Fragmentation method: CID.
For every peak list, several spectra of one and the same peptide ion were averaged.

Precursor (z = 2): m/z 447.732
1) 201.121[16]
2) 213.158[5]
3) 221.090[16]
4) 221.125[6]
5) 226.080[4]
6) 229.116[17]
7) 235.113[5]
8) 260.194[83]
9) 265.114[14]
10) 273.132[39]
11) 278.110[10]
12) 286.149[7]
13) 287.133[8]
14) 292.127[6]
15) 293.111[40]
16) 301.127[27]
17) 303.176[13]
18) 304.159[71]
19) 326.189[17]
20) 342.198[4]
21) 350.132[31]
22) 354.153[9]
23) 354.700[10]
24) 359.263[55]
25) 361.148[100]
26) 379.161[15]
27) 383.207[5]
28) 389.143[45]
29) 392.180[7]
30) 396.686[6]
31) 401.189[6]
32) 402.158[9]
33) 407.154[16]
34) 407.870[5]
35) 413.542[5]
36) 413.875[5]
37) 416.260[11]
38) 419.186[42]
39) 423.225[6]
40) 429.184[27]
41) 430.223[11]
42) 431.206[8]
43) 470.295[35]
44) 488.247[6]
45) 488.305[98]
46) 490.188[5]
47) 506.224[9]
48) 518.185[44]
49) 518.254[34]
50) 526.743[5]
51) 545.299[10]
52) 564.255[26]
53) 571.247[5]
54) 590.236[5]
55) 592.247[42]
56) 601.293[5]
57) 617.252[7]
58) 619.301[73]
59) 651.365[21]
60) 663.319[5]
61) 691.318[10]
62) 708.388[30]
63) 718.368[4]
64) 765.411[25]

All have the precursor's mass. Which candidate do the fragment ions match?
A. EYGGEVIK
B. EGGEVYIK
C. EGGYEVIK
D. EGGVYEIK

It's C: EGGYEVIK. Series b and y, matched ions: 8 for A, 7 for B, 10 for C and 8 for D.

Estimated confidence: 0.99
Assigned peaks: b3-H2O 226.080, y2 260.194, internal-GGY 278.110, y5++ 326.189, internal-EVI 342.198, internal-GYE 350.132, y6++ 354.700, y3 359.263, a4 379.161, y7++ 383.207, b4-H2O 389.143, internal-YEV 392.180, b4 407.154, y4-H2O 470.295, y4 488.305, b5-H2O 518.185, b6-H2O 617.252, y5 651.365, y6 708.388, y7 765.411